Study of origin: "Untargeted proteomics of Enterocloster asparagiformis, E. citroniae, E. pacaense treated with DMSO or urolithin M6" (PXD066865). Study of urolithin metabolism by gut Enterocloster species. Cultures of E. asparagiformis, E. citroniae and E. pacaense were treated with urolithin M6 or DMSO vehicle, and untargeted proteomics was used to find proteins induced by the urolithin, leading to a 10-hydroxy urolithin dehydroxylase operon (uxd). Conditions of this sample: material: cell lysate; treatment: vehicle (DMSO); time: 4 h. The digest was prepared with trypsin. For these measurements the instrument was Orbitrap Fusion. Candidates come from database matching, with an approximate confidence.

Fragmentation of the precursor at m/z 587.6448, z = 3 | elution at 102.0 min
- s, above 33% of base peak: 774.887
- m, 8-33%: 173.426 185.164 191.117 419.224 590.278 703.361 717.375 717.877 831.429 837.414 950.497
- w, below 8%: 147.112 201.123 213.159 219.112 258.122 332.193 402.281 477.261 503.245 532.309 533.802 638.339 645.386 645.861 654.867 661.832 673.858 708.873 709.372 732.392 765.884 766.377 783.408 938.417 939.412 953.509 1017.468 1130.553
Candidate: VLDSAVRDMEIISGQK
Estimated confidence: 0.99
Molecular formula: C74H129N21O26S; Calculated mass: 1759.9138 Da; Precursor mass error: -0.7 ppm; Intensity explained: 60%; Order taken from the database: V6-E10, G14-Q15
Annotation:
- y1, 147.11
- y3, 332.19
- y4, 419.22
- y5, 532.31
- y6, 645.39
- y11++, 638.34
- y12++, 673.86
- y13++, 717.38
- y14++, 774.89
- y15++, 831.43
- b2, 213.16
- y14-H2O++, 765.88
- y14-NH3++, 766.38
- a2, 185.16
- int IS, 201.12
- y13++ iso1, 717.88